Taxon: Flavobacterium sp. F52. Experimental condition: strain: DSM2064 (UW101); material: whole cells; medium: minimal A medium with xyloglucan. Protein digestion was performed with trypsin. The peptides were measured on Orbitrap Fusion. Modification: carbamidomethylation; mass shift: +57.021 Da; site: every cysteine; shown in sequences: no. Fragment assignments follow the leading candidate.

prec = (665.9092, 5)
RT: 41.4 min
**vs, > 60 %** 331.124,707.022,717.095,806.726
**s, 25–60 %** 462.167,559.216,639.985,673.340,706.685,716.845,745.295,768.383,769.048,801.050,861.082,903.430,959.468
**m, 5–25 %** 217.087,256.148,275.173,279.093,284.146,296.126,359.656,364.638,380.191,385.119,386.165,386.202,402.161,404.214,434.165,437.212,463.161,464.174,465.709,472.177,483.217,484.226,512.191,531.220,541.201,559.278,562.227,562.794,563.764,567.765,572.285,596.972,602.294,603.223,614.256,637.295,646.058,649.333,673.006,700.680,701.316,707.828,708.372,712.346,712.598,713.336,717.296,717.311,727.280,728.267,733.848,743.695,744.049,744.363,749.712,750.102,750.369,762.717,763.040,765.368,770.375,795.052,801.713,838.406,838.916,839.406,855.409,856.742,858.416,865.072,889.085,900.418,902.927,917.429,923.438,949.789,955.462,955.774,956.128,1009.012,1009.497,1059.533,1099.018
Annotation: [(275.173, "y3 +AGK"), (404.214, "y4 +E"), (765.368, "y7 +DVF"), (563.764, "y10++ +HSH"), (713.336, "y13++ +EGL"), (838.406, "y15++ +HL"), (559.278, "y15+++"), (902.927, "y16++ +E"), (602.294, "y16+++"), (959.468, "y17++ +L"), (639.985, "y17+++"), (1009.012, "y18++ +V"), (673.006, "y18+++"), (1059.533, "y19++ +T"), (706.685, "y19+++"), (768.383, "y21+++ +GQ"), (806.726, "y22+++ +D"), (861.082, "y23+++ +Y"), (955.462, "y25+++ +PW"), (331.124, "b3 +SEN"), (462.167, "b4 +M"), (559.216, "b5 +P"), (745.295, "b6 +W"), (386.202, "y4-H2O"), (541.201, "b5-H2O"), (727.280, "b6-H2O"), (728.267, "b6-NH3"), (531.220, "a5"), (717.296, "a6"), (380.191, "LEH internal"), (402.161, "DGQT internal"), (437.212, "HLEG internal"), (464.174, "YDGQ internal"), (562.227, "PWYD internal"), (707.022, "y19+++ isotope"), (903.430, "y16++ isotope")]
Top hit: SENMPWYDGQTVLEHLEGLHSHDVFEAGK [secure, 99%]
PTMs: none
Precursor mass error: -1.5 ppm
Cleavages seen: 16 of 28
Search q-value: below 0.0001
Measured neutral mass: 3324.510 Da